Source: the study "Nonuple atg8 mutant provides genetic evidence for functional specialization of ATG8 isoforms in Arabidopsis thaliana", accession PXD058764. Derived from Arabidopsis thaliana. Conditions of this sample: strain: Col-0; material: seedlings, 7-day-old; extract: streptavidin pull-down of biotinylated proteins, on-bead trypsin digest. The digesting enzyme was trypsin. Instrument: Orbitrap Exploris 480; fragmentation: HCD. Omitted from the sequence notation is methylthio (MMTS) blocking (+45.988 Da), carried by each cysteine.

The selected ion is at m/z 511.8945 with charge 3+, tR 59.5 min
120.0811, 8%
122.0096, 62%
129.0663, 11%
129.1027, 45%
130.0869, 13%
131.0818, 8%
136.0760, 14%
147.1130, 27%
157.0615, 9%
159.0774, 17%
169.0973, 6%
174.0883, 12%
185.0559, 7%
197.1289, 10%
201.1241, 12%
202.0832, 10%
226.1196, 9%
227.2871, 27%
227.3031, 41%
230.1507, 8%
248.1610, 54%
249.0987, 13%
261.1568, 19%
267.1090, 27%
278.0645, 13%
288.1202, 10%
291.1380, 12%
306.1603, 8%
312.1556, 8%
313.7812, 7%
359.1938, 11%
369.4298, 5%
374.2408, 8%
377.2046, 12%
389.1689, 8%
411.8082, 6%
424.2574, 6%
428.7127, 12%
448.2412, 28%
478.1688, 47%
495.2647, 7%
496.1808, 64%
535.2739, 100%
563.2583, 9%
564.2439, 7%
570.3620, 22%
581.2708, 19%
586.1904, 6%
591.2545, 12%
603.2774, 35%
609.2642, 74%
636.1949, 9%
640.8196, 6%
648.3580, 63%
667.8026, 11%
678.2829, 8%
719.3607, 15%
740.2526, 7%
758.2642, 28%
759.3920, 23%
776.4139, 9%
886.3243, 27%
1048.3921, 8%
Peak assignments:
147.11  y1 +K
248.16  y2 +T
377.20  y3 +E
448.24  y4 +A
535.27  y5 +S
648.36  y6 +L
776.41  y7 +Q
267.11  b2 +EH
496.18  b4 +ND
609.26  b5 +L
758.26  b6 +C
886.32  b7 +Q
129.10  y1-H2O
130.09  y1-NH3
230.15  y2-H2O
359.19  y3-H2O
759.39  y7-NH3
249.10  b2-H2O
478.17  b4-H2O
591.25  b5-H2O
740.25  b6-H2O
581.27  a5
131.08  SA-CO internal
159.08  SA internal
201.12  LS internal
278.06  CQ internal
288.12  SAE internal
389.17  SAET internal
Peptide: EHNDLCQLSAETK
P(correct): 99%
Formula: C61H100N18O24S2
Monoisotopic mass: 1532.6599 Da
Matched intensity: 63%
Protein: Coilin (COIL, Q8RWK8)
Residues: 242-254
Observed mass: 1532.662 Da